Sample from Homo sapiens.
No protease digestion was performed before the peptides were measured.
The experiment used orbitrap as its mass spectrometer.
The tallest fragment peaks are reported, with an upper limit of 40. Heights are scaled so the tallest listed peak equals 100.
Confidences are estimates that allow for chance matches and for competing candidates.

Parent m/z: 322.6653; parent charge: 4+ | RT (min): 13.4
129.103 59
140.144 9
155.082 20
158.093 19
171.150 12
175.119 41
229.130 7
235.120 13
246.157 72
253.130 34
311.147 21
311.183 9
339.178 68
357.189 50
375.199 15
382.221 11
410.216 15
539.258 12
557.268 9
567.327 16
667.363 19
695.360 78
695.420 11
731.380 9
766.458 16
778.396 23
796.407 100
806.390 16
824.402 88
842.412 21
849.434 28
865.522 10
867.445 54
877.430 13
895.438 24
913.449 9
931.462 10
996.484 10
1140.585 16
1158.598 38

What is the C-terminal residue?
Arginine [R].

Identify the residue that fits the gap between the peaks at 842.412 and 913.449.
Spacing 71.037 -> alanine (A), residue mass 71.037.

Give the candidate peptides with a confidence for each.
EARAEREAEAR
Conf.: 0.99

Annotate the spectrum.
158.093 (y1-NH3); 175.119 (y1); 229.130 (y2-NH3); 246.157 (y2); 339.178 (b3-H2O); 357.189 (b3); 375.199 (y3); 410.216 (b4-H2O); 539.258 (b5-H2O); 557.268 (b5); 695.360 (b6-H2O); 731.380 (y6); 824.402 (b7-H2O); 842.412 (b7); 895.438 (b8-H2O); 913.449 (b8); 931.462 (y8); 1140.585 (y10-H2O); 1158.598 (y10)

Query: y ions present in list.
y1, y2, y3, y6, y8 and y10.

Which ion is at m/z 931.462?
The identity of the m/z 931.462 peak is y8: the last 8 residues (AEREAEAR), charge 1+.

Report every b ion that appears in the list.
b3, b5, b7 and b8.

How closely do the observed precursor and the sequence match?
Calculated m/z: 322.6655; error: -0.5 ppm.